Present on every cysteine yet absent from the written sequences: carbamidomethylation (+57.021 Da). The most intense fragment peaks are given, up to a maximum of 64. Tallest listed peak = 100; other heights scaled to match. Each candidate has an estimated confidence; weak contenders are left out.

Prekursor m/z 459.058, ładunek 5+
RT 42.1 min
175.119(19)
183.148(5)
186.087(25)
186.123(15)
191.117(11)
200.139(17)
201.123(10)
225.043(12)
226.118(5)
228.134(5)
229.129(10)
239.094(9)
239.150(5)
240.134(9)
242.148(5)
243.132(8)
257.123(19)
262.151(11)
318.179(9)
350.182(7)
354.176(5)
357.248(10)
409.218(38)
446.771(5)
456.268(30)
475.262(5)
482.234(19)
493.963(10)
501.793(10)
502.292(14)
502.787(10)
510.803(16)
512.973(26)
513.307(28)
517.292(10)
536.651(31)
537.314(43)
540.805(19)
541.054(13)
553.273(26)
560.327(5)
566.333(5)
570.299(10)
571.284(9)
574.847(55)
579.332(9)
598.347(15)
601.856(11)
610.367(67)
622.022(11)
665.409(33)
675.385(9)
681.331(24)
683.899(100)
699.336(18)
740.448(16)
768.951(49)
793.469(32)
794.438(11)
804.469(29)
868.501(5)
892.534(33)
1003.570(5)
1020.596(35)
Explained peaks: [(175.12, "y1 +R"), (262.15, "y2 +S"), (409.22, "y3 +F"), (537.31, "y4 +K"), (665.41, "y5 +K"), (793.47, "y6 +Q"), (892.53, "y7 +V"), (446.77, "y7++"), (1020.60, "y8 +Q"), (510.80, "y8++"), (574.85, "y9++ +K"), (610.37, "y10++ +A"), (683.90, "y11++ +F"), (456.27, "y11+++"), (740.45, "y12++ +L"), (493.96, "y12+++"), (768.95, "y13++ +G"), (512.97, "y13+++"), (804.47, "y14++ +A"), (536.65, "y14+++"), (560.33, "y15+++ +A"), (868.50, "y16++ +G"), (579.33, "y16+++"), (598.35, "y17+++ +G"), (622.02, "y18+++ +A"), (1003.57, "y8-NH3"), (501.79, "y8-H2O++"), (502.29, "y8-NH3++"), (566.33, "y9-NH3++"), (601.86, "y10-NH3++"), (675.39, "y11-NH3++"), (186.09, "internal AGG"), (186.12, "internal GK"), (200.14, "internal KA"), (228.13, "internal QV"), (242.15, "internal AGL"), (257.12, "internal AGGA"), (318.18, "internal GLF"), (475.26, "internal FAKQ"), (513.31, "y13+++ iso1")]
Rank 1: (ac)-AEGKAGGAAGLFAKQVQKKFSR 0.99
Calculated mass: 2290.2546 Da
Cleavages seen: 18 of 21
Protein match: Bridging integrator 2 (BIN2, Q9UBW5)
Taxon: Homo sapiens
Order not fixed by the main ion series: A1-K4

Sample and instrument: The biological material was derived from Homo sapiens. Conditions of this sample: clinical group: rheumatoid arthritis; material: CD14+ monocytes; method: LC-MS/MS Q Exactive. The protease used was trypsin. Fragmentation was done with HCD.